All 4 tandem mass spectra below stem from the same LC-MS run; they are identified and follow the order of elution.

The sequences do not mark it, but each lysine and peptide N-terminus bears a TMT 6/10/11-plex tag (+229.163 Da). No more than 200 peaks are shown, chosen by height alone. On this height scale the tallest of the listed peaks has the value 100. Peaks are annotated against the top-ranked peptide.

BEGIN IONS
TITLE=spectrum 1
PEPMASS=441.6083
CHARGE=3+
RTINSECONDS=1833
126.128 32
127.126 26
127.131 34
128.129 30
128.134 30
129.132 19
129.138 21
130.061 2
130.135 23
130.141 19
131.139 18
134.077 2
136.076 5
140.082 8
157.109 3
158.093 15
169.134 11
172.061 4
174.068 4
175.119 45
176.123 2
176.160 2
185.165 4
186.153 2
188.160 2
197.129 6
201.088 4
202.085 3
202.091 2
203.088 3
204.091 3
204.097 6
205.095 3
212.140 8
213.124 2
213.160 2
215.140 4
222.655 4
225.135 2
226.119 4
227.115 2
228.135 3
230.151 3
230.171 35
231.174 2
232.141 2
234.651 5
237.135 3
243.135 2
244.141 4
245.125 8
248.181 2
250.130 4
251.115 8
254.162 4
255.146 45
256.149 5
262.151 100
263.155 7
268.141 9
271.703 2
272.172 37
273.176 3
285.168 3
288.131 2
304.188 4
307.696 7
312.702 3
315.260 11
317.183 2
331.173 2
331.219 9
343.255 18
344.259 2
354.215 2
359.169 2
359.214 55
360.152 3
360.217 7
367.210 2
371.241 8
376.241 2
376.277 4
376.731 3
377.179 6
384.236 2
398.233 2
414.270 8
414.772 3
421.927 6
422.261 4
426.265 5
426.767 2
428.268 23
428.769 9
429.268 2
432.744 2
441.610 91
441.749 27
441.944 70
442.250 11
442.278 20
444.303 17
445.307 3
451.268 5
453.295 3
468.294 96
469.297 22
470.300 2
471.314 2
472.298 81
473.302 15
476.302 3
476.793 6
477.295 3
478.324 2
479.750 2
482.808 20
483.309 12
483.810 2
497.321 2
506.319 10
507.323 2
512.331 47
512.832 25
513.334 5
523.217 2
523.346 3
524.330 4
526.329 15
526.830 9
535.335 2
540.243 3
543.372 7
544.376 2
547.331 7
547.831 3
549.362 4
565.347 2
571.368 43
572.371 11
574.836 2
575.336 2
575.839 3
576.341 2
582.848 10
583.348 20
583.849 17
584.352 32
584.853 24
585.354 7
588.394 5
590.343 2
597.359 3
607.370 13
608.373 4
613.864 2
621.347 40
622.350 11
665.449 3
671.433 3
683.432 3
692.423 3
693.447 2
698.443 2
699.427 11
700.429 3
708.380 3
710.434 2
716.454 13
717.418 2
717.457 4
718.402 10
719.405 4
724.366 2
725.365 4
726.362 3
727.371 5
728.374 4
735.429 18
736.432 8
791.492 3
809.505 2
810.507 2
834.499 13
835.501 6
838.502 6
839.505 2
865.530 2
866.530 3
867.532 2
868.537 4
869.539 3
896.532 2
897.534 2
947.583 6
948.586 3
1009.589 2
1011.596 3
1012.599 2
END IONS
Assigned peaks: reporter at 126.128 | reporter at 127.126 | reporter at 127.131 | reporter at 128.129 | reporter at 128.134 | reporter at 129.132 | reporter at 129.138 | reporter at 130.135 | reporter at 130.141 | reporter at 131.139 | y1-H2O at 157.109 | y1-NH3 at 158.093 | PV-CO internal at 169.134 | y1 at 175.119 | y1 iso1 at 176.123 | IV-CO internal at 185.165 | PV internal at 197.129 | IV internal at 213.160 | VQ internal at 228.135 | cleaved tag at 230.171 | cleaved tag iso1 at 231.174 | y4^2 at 234.651 | y2-H2O at 254.162 | y2-NH3 at 255.146 | y2-NH3 iso1 at 256.149 | y2 at 272.172 | y2 iso1 at 273.176 | QR internal at 285.168 | y5-NH3^2 at 304.188 | y5^2 at 312.702 | a1 at 331.219 | y3-NH3 at 354.215 | b1 at 359.214 | b1 iso1 at 360.217 | y3 at 371.241 | y6^2 at 376.731 | VQR internal at 384.236 | y7^2 at 426.265 | y7^2 iso1 at 426.767 | b5^2 at 428.268 | b5^2 iso1 at 428.769 | b5^2 iso2 at 429.268 | prec^3 at 441.610 | prec^3 iso1 at 441.944 | prec^3 iso2 at 442.278 | a2 at 444.303 | a2 iso1 at 445.307 | y4-NH3 at 451.268 | y4 at 468.294 | y4 iso1 at 469.297 | y4 iso2 at 470.300 | b2 at 472.298 | b2 iso1 at 473.302 | b6^2 at 476.793 | b6^2 iso1 at 477.295 | y8^2 at 482.808 | y8^2 iso1 at 483.309 | y8^2 iso2 at 483.810 | IVQR internal at 497.321 | b7^2 at 526.329 | b7^2 iso1 at 526.830 | a3 at 543.372 | a3 iso1 at 544.376 | b3 at 571.368 | b3 iso1 at 572.371 | y5-NH3 at 607.370 | y5-NH3 iso1 at 608.373 | a4 at 671.433 | b4 at 699.427 | b4 iso1 at 700.429 | y6-NH3 at 735.429 | y6-NH3 iso1 at 736.432 | y7-NH3 at 834.499 | y7-NH3 iso1 at 835.501 | b5-NH3 at 838.502 | b5-NH3 iso1 at 839.505 | y8-NH3 at 947.583 | y8-NH3 iso1 at 948.586
Peptide: EIVQRPVPR
Match probability: 99%
Competing matches: -
Calculated mass: 1321.8033 Da
Bond coverage: 8 of 8
Observed mass: 1321.803 Da
Residues whose order the peaks leave open: none

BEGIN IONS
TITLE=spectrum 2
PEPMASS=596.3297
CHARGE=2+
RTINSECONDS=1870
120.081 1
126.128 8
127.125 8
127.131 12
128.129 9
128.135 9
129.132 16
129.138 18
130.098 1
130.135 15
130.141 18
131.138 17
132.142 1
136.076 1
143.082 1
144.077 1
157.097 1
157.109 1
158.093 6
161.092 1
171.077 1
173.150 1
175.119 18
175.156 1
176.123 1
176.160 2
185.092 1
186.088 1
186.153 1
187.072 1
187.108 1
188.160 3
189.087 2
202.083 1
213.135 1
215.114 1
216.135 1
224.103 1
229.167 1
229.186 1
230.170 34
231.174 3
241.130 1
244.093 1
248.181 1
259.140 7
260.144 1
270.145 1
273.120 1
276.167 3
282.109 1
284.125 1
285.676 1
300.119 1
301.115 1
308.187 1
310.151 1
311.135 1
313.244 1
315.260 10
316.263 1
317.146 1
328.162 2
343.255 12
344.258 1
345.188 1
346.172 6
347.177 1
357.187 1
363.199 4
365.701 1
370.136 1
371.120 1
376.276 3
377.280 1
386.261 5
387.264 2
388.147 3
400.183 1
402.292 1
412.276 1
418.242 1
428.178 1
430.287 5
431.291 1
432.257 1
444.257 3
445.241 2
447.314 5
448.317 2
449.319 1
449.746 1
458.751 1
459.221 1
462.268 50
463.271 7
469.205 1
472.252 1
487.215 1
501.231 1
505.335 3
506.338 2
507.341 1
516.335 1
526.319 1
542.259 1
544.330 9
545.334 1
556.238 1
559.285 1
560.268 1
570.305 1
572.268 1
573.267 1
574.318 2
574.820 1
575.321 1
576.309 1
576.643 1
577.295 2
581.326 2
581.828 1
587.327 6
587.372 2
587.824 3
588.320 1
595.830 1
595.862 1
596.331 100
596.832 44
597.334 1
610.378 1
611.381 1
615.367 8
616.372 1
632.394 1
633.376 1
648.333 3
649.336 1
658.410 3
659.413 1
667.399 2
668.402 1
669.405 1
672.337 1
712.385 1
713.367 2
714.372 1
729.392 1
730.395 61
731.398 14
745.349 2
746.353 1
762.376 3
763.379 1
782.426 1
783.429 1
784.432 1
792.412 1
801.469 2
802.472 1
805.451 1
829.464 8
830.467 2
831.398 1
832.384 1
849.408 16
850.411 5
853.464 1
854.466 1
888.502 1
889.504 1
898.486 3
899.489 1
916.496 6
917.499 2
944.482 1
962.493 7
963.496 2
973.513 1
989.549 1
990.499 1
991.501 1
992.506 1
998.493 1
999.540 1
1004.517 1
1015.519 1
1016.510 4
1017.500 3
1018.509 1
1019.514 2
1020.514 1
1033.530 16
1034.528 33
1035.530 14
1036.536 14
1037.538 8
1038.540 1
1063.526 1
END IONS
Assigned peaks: reporter at 126.128 | reporter at 127.125 | reporter at 127.131 | reporter at 128.129 | reporter at 128.135 | reporter at 129.132 | reporter at 129.138 | reporter at 130.135 | reporter at 130.141 | reporter at 131.138 | reporter iso1 at 132.142 | y1-H2O at 157.109 | y1-NH3 at 158.093 | ST-CO internal at 161.092 | ST-H2O internal at 171.077 | y1 at 175.119 | y1 iso1 at 176.123 | NA internal at 186.088 | AD internal at 187.072 | VS internal at 187.108 | ST internal at 189.087 | SN internal at 202.083 | cleaved tag at 230.170 | cleaved tag iso1 at 231.174 | y2-NH3 at 259.140 | y2-NH3 iso1 at 260.144 | SNA internal at 273.120 | y2 at 276.167 | NAD internal at 301.115 | a1 at 315.260 | a1 iso1 at 316.263 | b1 at 343.255 | b1 iso1 at 344.258 | y3-H2O at 345.188 | y3-NH3 at 346.172 | y3-NH3 iso1 at 347.177 | y3 at 363.199 | SNAD internal at 388.147 | NADV internal at 400.183 | a2 at 402.292 | b2-H2O at 412.276 | b2 at 430.287 | b2 iso1 at 431.291 | y4-H2O at 444.257 | y4-NH3 at 445.241 | y4 at 462.268 | y4 iso1 at 463.271 | a3 at 516.335 | b3-H2O at 526.319 | b3 at 544.330 | b3 iso1 at 545.334 | y5-H2O at 559.285 | y5-NH3 at 560.268 | y5 at 577.295 | prec-H2O^2 at 587.327 | a4 at 587.372 | prec-H2O^2 iso1 at 587.824 | prec-H2O^2 iso2 at 588.320 | prec^2 at 596.331 | prec^2 iso1 at 596.832 | prec^2 iso2 at 597.334 | b4 at 615.367 | b4 iso1 at 616.372 | y6 at 648.333 | y6 iso1 at 649.336 | b5-H2O at 712.385 | b5-NH3 at 713.367 | b5-NH3 iso1 at 714.372 | b5 at 730.395 | b5 iso1 at 731.398 | y7-NH3 at 745.349 | y7-NH3 iso1 at 746.353 | y7 at 762.376 | y7 iso1 at 763.379 | a6 at 801.469 | a6 iso1 at 802.472 | b6 at 829.464 | b6 iso1 at 830.467 | y8-H2O at 831.398 | y8-NH3 at 832.384 | y8 at 849.408 | y8 iso1 at 850.411 | a7 at 888.502 | a7 iso1 at 889.504 | b7-H2O at 898.486 | b7-H2O iso1 at 899.489 | b7 at 916.496 | b7 iso1 at 917.499 | b8-H2O at 999.540
Peptide: LSNADVSTR
Match probability: 99%
Competing matches: -
Calculated mass: 1190.6458 Da
Bond coverage: 8 of 8
Observed mass: 1190.645 Da
Residues whose order the peaks leave open: none

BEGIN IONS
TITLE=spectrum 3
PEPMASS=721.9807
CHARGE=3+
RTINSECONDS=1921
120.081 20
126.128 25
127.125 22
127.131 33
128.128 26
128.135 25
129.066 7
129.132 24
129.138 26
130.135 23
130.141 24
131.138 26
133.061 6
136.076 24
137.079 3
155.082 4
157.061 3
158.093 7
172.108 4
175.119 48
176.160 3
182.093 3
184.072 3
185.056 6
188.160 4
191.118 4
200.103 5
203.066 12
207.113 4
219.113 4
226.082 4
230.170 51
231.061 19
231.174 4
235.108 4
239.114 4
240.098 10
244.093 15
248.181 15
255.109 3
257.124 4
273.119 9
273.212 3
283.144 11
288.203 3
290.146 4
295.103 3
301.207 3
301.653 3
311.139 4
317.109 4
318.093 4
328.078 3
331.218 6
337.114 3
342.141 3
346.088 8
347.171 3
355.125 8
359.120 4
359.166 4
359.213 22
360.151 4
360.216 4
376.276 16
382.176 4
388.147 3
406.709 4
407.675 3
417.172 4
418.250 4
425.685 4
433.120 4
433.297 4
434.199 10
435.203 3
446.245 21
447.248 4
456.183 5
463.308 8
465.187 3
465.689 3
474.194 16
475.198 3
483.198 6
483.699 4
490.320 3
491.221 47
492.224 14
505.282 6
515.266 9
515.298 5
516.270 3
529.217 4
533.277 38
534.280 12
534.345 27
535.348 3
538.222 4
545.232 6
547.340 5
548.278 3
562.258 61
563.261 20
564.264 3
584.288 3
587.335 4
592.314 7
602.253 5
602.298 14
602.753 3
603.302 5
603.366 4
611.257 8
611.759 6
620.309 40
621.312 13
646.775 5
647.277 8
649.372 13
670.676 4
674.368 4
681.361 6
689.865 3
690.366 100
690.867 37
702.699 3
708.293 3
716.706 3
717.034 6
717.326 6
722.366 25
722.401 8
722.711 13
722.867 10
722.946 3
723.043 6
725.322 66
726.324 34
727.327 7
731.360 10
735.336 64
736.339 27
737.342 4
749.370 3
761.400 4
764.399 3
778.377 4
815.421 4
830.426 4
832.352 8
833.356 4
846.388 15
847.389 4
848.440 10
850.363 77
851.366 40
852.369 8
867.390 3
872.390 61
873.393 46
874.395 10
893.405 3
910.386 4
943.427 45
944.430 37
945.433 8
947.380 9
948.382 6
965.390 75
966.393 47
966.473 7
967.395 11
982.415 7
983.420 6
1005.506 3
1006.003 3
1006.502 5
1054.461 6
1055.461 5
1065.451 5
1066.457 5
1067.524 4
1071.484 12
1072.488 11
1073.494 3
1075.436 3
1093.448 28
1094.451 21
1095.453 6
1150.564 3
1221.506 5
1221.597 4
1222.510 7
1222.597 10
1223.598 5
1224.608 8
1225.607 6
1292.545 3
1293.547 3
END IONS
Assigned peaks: immonium F at 120.081 | reporter at 126.128 | reporter at 127.125 | reporter at 127.131 | reporter at 128.128 | reporter at 128.135 | AG internal at 129.066 | reporter at 129.132 | reporter at 129.138 | reporter at 130.135 | reporter at 130.141 | reporter at 131.138 | immonium Y at 136.076 | immonium Y iso1 at 137.079 | y1-NH3 at 158.093 | QA-CO internal at 172.108 | y1 at 175.119 | SD-H2O internal at 185.056 | AF-CO internal at 191.118 | QA internal at 200.103 | SD internal at 203.066 | YA-CO internal at 207.113 | AF internal at 219.113 | cleaved tag at 230.170 | DD internal at 231.061 | cleaved tag iso1 at 231.174 | YA internal at 235.108 | DQ internal at 244.093 | QQ internal at 257.124 | y2-NH3 at 273.119 | FY-CO internal at 283.144 | y2 at 290.146 | FY internal at 311.139 | GGSD internal at 317.109 | SDD internal at 318.093 | a1 at 331.218 | DDD internal at 346.088 | QAF internal at 347.171 | DDQ internal at 359.120 | y3-H2O at 359.166 | b1 at 359.213 | y3-NH3 at 360.151 | b1 iso1 at 360.216 | AFY internal at 382.176 | y4-NH3 at 417.172 | a2 at 418.250 | SDDD internal at 433.120 | y4 at 434.199 | y4 iso1 at 435.203 | b2 at 446.245 | b2 iso1 at 447.248 | y5-NH3 at 474.194 | y5-NH3 iso1 at 475.198 | y5 at 491.221 | y5 iso1 at 492.224 | a3 at 505.282 | b3-H2O at 515.266 | b3-H2O iso1 at 516.270 | b3 at 533.277 | b3 iso1 at 534.280 | y6-NH3 at 545.232 | y6 at 562.258 | y6 iso1 at 563.261 | y6 iso2 at 564.264 | a4 at 592.314 | b4-H2O at 602.298 | b4-H2O iso1 at 603.302 | b4 at 620.309 | b4 iso1 at 621.312 | y7-NH3 at 708.293 | b5-H2O at 717.326 | y7 at 725.322 | y7 iso1 at 726.324 | y7 iso2 at 727.327 | b5 at 735.336 | b5 iso1 at 736.339 | b5 iso2 at 737.342 | b6-H2O at 832.352 | b6-H2O iso1 at 833.356 | b6 at 850.363 | b6 iso1 at 851.366 | b6 iso2 at 852.369 | y8 at 872.390 | y8 iso1 at 873.393 | y8 iso2 at 874.395 | y9 at 943.427 | y9 iso1 at 944.430 | y9 iso2 at 945.433 | b7-H2O at 947.380 | b7-H2O iso1 at 948.382 | b7 at 965.390 | b7 iso1 at 966.393 | b7 iso2 at 967.395 | y10-NH3 at 1054.461 | y10-NH3 iso1 at 1055.461 | a8 at 1065.451 | a8 iso1 at 1066.457 | y10 at 1071.484 | y10 iso1 at 1072.488 | y10 iso2 at 1073.494 | b8-H2O at 1075.436 | b8 at 1093.448 | b8 iso1 at 1094.451 | b8 iso2 at 1095.453 | b9 at 1221.506 | b9 iso1 at 1222.510 | b10 at 1292.545 | b10 iso1 at 1293.547
Peptide: ESSSDDDQQAFYAGGSDR
Match probability: 99%
Competing matches: -
Calculated mass: 2162.9191 Da
Bond coverage: 16 of 17
Observed mass: 2162.920 Da
Residues whose order the peaks leave open: G15-S16

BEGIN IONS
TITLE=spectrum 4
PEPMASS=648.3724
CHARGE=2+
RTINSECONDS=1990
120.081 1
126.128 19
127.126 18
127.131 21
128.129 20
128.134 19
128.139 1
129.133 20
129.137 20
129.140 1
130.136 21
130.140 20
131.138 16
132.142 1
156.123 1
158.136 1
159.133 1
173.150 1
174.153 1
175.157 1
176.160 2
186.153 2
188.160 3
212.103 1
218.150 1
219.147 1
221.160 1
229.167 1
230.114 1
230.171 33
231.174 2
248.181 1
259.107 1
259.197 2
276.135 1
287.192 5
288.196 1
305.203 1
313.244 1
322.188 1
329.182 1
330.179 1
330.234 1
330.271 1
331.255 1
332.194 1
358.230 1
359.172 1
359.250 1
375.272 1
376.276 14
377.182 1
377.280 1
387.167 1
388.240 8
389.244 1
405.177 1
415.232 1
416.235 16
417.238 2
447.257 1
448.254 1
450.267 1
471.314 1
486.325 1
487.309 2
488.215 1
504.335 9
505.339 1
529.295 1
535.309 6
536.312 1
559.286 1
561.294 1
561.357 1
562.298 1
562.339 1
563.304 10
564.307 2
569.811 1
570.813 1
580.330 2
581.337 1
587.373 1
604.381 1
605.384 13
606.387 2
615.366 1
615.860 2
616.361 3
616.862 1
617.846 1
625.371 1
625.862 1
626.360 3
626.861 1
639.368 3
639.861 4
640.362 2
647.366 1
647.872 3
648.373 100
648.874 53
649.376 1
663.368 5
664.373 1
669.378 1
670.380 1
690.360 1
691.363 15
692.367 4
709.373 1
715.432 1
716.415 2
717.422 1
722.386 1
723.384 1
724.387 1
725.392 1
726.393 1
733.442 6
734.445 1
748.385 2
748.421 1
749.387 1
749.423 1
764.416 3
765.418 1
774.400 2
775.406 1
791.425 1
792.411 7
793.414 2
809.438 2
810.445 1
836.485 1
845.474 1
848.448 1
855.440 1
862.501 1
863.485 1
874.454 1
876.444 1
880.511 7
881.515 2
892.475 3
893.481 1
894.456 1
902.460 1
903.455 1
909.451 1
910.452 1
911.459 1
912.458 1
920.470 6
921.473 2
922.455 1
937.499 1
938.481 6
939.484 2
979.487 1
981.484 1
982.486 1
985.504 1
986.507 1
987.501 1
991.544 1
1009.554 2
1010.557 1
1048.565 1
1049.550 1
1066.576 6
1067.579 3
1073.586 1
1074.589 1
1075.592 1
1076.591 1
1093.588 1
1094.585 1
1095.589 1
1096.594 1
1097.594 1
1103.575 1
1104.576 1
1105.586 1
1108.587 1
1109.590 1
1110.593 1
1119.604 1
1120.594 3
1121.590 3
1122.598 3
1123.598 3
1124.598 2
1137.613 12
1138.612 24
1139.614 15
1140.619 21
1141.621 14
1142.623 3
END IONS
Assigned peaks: immonium F at 120.081 | reporter at 126.128 | reporter at 127.126 | reporter at 127.131 | reporter at 128.129 | reporter at 128.134 | reporter at 128.139 | reporter at 129.133 | reporter at 129.137 | reporter at 129.140 | reporter at 130.136 | reporter at 130.140 | reporter at 131.138 | reporter iso1 at 132.142 | QT-H2O internal at 212.103 | QT internal at 230.114 | cleaved tag at 230.171 | cleaved tag iso1 at 231.174 | a1 at 259.197 | FQ internal at 276.135 | b1 at 287.192 | b1 iso1 at 288.196 | FQT-H2O internal at 359.172 | y1-NH3 at 359.250 | y1 at 376.276 | FQT internal at 377.182 | y1 iso1 at 377.280 | EFQ-H2O internal at 387.167 | a2 at 388.240 | a2 iso1 at 389.244 | EFQ internal at 405.177 | b2 at 416.235 | b2 iso1 at 417.238 | y2-H2O at 486.325 | y2-NH3 at 487.309 | y2 at 504.335 | y2 iso1 at 505.339 | a3 at 535.309 | a3 iso1 at 536.312 | b3 at 563.304 | b3 iso1 at 564.307 | y3-H2O at 587.373 | y3 at 605.384 | y3 iso1 at 606.387 | prec-H2O^2 at 639.368 | prec-NH3^2 at 639.861 | prec-NH3^2 iso1 at 640.362 | prec^2 at 648.373 | prec^2 iso1 at 648.874 | prec^2 iso2 at 649.376 | a4 at 663.368 | a4 iso1 at 664.373 | b4 at 691.363 | b4 iso1 at 692.367 | y4-H2O at 715.432 | y4-NH3 at 716.415 | y4-NH3 iso1 at 717.422 | y4 at 733.442 | y4 iso1 at 734.445 | a5 at 764.416 | a5 iso1 at 765.418 | b5-H2O at 774.400 | b5-H2O iso1 at 775.406 | b5 at 792.411 | b5 iso1 at 793.414 | y5-H2O at 862.501 | y5-NH3 at 863.485 | y5 at 880.511 | y5 iso1 at 881.515 | a6 at 892.475 | a6 iso1 at 893.481 | b6-H2O at 902.460 | b6 at 920.470 | b6 iso1 at 921.473 | y6-H2O at 991.544 | y6 at 1009.554 | y6 iso1 at 1010.557
Peptide: GEFQTQK
Match probability: 99%
Competing matches: -
Calculated mass: 1294.7287 Da
Bond coverage: 6 of 6
Observed mass: 1294.730 Da
Residues whose order the peaks leave open: none

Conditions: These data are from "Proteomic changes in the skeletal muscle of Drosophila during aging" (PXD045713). The specimen is from Drosophila melanogaster. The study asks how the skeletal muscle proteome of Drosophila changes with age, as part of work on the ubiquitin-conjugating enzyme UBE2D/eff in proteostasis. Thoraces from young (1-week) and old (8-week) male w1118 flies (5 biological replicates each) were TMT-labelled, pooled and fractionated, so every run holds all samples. Experimental condition: run type: fraction series; strain: w1118; material: thorax (skeletal muscle), male; mixed conditions: age 1 week and 8 weeks; fraction: 15. Peptides were generated by digestion with trypsin. The measurements used Orbitrap Fusion as the mass spectrometer and HCD for fragmentation.